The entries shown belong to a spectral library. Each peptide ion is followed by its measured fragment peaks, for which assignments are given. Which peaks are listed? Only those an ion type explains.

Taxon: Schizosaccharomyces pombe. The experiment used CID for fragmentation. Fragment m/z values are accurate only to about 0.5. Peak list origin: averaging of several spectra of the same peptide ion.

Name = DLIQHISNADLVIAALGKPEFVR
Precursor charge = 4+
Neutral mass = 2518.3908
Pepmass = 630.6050
m/z;Rel. Int.;ion
324.30;102;y_5(2+) or b_3-H2O
388.40;117;y_6(2+)
416.90;307;y_7(2+)
473.50;106;y_8(2+)
509.00;204;y_9(2+)
544.50;267;y_10(2+)
554.50;122;b_10(2+)
601.10;637;y_11(2+)
611.00;274;b_11(2+)
647.40;202;y_5
648.30;56;y_5 M+1
650.60;289;y_12(2+)
660.30;170;b_12(2+)
707.10;142;y_13(2+)
717.00;93;b_13(2+)
752.60;111;b_14(2+)
764.70;1000;y_14(2+) or y_21(3+)
788.10;145;b_15(2+)
800.10;49;y_15(2+)
844.40;239;b_16(2+)
857.20;88;y_16(2+)
873.10;166;b_17(2+)
937.30;137;b_18(2+)
Estimated probability: 99%

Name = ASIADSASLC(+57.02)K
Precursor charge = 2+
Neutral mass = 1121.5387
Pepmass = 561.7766
m/z;Rel. Int.;ion
254.10;180;b_3-H2O
272.10;104;b_3
307.20;162;y_2
315.20;51;a_4
343.20;157;b_4
420.30;126;y_3
440.20;71;b_5-H2O
458.20;169;b_5
482.80;478;y_9(2+)
507.20;582;y_4
508.30;151;y_4 M+1
526.40;225;y_10(2+)
552.80;919;parent-H2O(2+)
578.30;194;y_5
598.30;135;b_7-H2O
616.30;160;b_7
617.30;63;b_7 M+1
665.40;375;y_6
666.40;64;y_6 M+1
703.30;65;b_8
762.40;78;y_7-H2O
780.30;1000;y_7
781.40;177;y_7 M+1
798.40;76;b_9-H2O
816.30;54;b_9
833.40;88;y_8-H2O
851.40;942;y_8
852.40;153;y_8 M+1
958.40;90;b_10-H2O
964.50;146;y_9
976.40;126;b_10
Estimated probability: 99%

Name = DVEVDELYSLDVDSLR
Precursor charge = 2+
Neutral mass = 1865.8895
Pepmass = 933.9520
m/z;Rel. Int.;ion
375.30;88;y_3
490.30;281;y_4
589.50;186;y_5
686.40;127;y_6-H2O
687.40;173;b_6 or y_6-NH3
704.40;1000;y_6
705.50;139;y_6 M+1
800.40;245;b_7
817.50;312;y_7
886.50;112;y_8-H2O
904.50;839;y_8
905.40;194;y_8 M+1
924.90;114;parent-H2O(2+)
1032.50;88;b_9-H2O
1050.40;231;b_9
1067.60;590;y_9
1068.50;190;y_9 M+1
1163.40;453;b_10
1164.50;138;b_10 M+1
1180.60;154;y_10
1377.70;311;b_12
1378.70;130;b_12 M+1
1579.70;109;b_14
1674.80;111;b_15-H2O
1692.80;133;b_15
Estimated probability: 99%